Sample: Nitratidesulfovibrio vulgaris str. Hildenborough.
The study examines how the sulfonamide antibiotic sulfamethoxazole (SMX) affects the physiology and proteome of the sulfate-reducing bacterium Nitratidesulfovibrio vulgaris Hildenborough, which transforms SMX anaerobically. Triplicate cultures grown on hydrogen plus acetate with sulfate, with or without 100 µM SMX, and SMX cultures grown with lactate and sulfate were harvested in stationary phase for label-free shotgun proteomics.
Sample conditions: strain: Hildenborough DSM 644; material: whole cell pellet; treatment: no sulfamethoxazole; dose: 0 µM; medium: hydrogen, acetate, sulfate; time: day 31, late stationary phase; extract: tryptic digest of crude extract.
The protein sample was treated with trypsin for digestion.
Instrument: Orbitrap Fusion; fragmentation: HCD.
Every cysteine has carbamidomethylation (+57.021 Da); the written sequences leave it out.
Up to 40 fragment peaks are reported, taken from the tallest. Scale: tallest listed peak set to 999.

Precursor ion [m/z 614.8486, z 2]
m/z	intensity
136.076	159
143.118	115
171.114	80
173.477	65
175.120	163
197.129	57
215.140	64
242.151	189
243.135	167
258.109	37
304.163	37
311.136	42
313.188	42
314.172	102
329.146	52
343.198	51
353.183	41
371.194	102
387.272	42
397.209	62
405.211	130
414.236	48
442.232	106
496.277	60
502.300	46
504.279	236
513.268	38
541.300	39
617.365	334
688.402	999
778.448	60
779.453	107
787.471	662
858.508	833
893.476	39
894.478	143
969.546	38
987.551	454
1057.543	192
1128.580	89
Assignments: 175.12 y1 +R | 304.16 y2 +E | 405.21 y3 +T | 504.28 y4 +V | 617.37 y5 +I | 688.40 y6 +A | 787.47 y7 +V | 858.51 y8 +A | 987.55 y9 +E | 242.15 b3 +GAL | 371.19 b4 +E | 442.23 b5 +A | 541.30 b6 +V | 969.55 y9-H2O | 353.18 b4-H2O | 343.20 a4 | 414.24 a5 | 215.14 internal LE-CO | 243.14 internal LE | 314.17 internal ALE
Putative peptide: GALEAVAIVTER
Conf.: very strong, 99%
Elemental formula: C53H93N15O18
Monoisotopic mass: 1227.6823 Da
Organism: Nitratidesulfovibrio vulgaris
Precursor neutral mass: 1227.683 Da
Looks chimeric with: VAYDYLDVIR (2+), giving 171.11 b2 | 387.27 y3 | 502.30 y4 | 778.45 y6 | 893.48 y7